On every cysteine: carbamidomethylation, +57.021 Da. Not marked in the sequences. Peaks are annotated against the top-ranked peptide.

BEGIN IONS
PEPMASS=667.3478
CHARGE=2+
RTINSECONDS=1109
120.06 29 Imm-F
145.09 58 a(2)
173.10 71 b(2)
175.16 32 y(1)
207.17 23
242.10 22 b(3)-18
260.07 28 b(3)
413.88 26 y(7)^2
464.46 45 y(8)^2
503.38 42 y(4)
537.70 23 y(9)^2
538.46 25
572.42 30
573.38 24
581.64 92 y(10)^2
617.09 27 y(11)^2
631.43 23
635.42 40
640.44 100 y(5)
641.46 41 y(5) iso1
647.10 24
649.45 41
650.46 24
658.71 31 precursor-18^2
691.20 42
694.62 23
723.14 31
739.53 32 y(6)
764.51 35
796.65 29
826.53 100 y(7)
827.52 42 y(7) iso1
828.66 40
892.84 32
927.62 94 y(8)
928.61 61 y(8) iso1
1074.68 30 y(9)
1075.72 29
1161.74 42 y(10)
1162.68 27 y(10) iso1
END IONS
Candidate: TASFTSVHQTVR, 99%
PTMs: none
Elemental formula: C57H92N18O19
Backbone bonds with an ion: 9 of 11
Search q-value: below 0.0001

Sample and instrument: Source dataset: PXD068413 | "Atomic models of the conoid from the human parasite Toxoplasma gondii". Sample from Toxoplasma gondii. The enzyme used for digestion was trypsin. The spectra were recorded on Orbitrap Eclipse. MS2 resolution: low (0.5 m/z tolerance).